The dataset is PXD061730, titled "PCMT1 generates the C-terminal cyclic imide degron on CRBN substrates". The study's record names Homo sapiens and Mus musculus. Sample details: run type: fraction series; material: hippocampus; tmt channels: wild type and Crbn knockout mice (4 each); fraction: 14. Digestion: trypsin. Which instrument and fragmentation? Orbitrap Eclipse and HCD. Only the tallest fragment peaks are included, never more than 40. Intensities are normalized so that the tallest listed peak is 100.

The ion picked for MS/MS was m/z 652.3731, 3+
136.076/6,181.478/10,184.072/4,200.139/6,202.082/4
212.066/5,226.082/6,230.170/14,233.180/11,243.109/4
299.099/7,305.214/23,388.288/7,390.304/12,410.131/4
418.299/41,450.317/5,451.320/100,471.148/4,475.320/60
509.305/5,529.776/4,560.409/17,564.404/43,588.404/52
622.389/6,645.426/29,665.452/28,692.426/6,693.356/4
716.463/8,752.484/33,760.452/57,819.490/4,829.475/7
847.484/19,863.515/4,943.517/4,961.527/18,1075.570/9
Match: (+304.21)-LGLGDSNNQSTLK(+304.21)
Conf.: firm, 99%
Could also be: n/a
Modified residues: a TMTpro tag on the N-terminus and a TMTpro tag on K13
Molecular formula: C71[13C]14H145N19[15N]4O28
Calculated monoisotopic mass: 1954.0980 Da
Precursor mass error: -0.3 ppm
Matched intensity: 83%
Precursor neutral mass: 1954.097 Da
Order not fixed by the main ion series: none
Assignments: 451.320: y1, 564.404: y2, 665.452: y3, 752.484: y4, 418.299: b1, 475.320: b2, 588.404: b3, 645.426: b4, 760.452: b5, 847.484: b6, 961.527: b7, 1075.570: b8, 863.515: y5-NH3, 829.475: b6-H2O, 943.517: b7-H2O, 390.304: a1, 560.409: a3, 819.490: a6, 184.072: internal SN-H2O, 202.082: internal SN, 243.109: internal NQ, 305.214: cleaved tag